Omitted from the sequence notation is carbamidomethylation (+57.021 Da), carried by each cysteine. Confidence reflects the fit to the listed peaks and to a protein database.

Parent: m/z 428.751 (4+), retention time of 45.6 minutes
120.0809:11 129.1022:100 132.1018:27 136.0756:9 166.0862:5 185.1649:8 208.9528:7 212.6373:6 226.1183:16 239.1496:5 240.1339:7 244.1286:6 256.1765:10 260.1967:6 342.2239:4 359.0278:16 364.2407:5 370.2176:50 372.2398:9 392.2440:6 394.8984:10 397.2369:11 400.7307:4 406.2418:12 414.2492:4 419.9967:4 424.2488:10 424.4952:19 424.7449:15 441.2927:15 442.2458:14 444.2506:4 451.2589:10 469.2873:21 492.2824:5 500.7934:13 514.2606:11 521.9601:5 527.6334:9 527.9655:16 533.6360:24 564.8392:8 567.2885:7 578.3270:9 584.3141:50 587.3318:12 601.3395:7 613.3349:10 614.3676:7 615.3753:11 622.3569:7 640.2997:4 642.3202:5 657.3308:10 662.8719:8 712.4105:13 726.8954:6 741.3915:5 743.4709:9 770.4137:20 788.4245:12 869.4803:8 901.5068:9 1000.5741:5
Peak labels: 370.2176: b3; 584.3141: b5; 132.1018: y1; 469.2873: b4; 770.4137: y6-H2O; 424.4952: precursor-NH3++++; 527.9655: b13+++ iso1; 424.7449: precursor-NH3++++ iso1; 441.2927: a4; 442.2458: b11+++; 500.7934: y8++; 712.4105: b6; 406.2418: b7++; 788.4245: y6; 120.0809: b2-NH3++; 514.2606: internal LERD; 397.2369: b7-H2O++; 424.2488: precursor-H2O++++; 451.2589: y7++; 256.1765: b2; 527.6334: b13+++; 901.5068: y7; 564.8392: y9++; 662.8719: b11++; 567.2885: b5-NH3; 622.3569: y10++; 244.1286: internal DK; 260.1967: y2; 726.8954: b12++; 239.1496: b2-NH3; 1000.5741: y8; 492.2824: y8-NH3++; 342.2239: a3
Peptide call: RVNVDKVLERDQKL
Conf.: firm, 99%
Chemical formula: C73H130N24O23 | Calculated monoisotopic mass: 1710.9741 Da | Share of listed intensity explained: 56% | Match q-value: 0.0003 | Cleavage: one end was not made by the enzyme | Residues whose order the peaks leave open: R1-V2, E9-D11

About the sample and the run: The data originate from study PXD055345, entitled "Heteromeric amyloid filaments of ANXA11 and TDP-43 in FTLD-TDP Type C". This sample is of Homo sapiens origin. Sample conditions: material: prefrontal cortex, sarkosyl-insoluble filament extract; clinical group: FTLD-TDP type C; extract: sarkosyl-insoluble, chymotrypsin digest; fraction: 3. Proteins were digested with chymotrypsin. How were the spectra acquired? On Q Exactive Plus, using HCD.